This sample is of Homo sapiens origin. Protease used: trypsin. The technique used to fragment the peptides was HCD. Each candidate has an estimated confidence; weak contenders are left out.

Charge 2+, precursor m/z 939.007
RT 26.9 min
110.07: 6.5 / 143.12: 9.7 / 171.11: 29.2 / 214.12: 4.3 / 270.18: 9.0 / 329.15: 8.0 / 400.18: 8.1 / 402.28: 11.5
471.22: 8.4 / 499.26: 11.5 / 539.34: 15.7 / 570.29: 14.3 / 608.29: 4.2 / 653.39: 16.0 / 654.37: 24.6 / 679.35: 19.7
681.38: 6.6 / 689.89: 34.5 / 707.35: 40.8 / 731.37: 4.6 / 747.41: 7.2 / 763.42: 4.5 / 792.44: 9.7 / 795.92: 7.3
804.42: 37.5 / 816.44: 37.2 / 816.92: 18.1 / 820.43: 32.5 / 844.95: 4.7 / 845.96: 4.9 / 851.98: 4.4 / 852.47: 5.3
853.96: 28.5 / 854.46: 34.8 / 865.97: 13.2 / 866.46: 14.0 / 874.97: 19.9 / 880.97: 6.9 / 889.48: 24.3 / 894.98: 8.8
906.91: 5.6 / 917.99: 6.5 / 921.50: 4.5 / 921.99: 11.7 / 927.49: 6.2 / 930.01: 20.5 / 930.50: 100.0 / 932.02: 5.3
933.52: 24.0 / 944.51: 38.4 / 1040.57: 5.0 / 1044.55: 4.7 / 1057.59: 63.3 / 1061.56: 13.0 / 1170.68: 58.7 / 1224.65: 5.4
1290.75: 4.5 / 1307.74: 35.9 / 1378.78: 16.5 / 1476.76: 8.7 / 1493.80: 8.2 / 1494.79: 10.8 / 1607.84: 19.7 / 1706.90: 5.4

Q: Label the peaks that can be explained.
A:
y3+ +RVK	402.28
y4+ +H	539.34
y5+ +N	653.39
y6+ +Y	816.44
y7+ +Q	944.51
y8+ +L	1057.59
y9+ +L	1170.68
y10+ +H	1307.74
y10++	654.37
y11+ +A	1378.78
y11++	689.89
y12+ +D	1493.80
y12++	747.41
y13+ +N	1607.84
y13++	804.42
y14+ +V	1706.90
y14++	853.96
y15++ +A	889.48
b2+ +VA	171.11
b3+ +V	270.18
b5+ +ND	499.26
b6+ +A	570.29
b7+ +H	707.35
b8+ +L	820.43
b9+ +L	933.52
b10+ +Q	1061.56
b11+ +Y	1224.65
b15++	865.97
y7-NH3+	927.49
y8-NH3+	1040.57
y11-NH3++	681.38
y12-NH3+	1476.76
y14-H2O++	844.95
y15-NH3++	880.97
b10-NH3+	1044.55
a2+	143.12
a7+	679.35
a8+	792.44
parent-H2O++	930.01
parent-NH3++	930.50
internal-VN	214.12
internal-VND	329.15
internal-AVND	400.18
imm. H	110.07
y14++ iso1	854.46

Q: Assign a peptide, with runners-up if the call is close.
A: VAVNDAHLLQYNHRVK (very high, 99%)

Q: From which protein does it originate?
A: Galectin-3 (LGALS3, P17931), residues 211 to 226.